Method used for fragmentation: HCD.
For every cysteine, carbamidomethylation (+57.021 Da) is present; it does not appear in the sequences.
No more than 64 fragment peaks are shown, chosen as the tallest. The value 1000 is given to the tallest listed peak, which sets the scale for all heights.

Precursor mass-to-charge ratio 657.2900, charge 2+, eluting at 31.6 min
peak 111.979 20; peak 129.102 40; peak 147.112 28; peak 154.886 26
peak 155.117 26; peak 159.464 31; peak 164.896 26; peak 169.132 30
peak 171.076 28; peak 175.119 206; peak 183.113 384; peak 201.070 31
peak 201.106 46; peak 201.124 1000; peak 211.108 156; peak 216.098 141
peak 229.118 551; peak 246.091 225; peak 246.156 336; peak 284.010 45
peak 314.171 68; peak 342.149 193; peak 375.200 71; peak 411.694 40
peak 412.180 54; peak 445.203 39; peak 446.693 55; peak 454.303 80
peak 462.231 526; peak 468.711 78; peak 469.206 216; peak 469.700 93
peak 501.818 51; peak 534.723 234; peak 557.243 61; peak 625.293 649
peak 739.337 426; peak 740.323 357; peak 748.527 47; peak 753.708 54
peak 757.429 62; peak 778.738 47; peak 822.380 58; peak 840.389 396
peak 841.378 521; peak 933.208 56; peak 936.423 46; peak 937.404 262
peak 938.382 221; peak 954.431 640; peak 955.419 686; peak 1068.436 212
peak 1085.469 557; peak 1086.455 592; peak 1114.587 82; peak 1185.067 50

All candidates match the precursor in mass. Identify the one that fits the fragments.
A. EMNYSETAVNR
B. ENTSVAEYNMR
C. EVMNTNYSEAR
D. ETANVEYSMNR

Best fit: C
Number of matched b and y ions: 1 for A, 1 for B, 11 for C and 1 for D.

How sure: fairly confident, 90%
Marked peaks: {"y1": 175.119, "a2": 201.124, "b2-H2O": 211.108, "int NT": 216.098, "b2": 229.118, "int MN": 246.091, "y2": 246.156, "b3-H2O": 342.149, "y3": 375.200, "y7-H2O 2+": 411.694, "y7-NH3 2+": 412.180, "y4-NH3": 445.203, "y4": 462.231, "y8-H2O 2+": 468.711, "y8-NH3 2+": 469.206, "y9-NH3 2+": 534.723, "b5-H2O": 557.243, "y5": 625.293, "y6": 739.337, "y7-H2O": 822.380, "y7": 840.389, "y8-H2O": 936.423, "y8-NH3": 937.404, "y8": 954.431, "b9": 1068.436, "y9": 1085.469}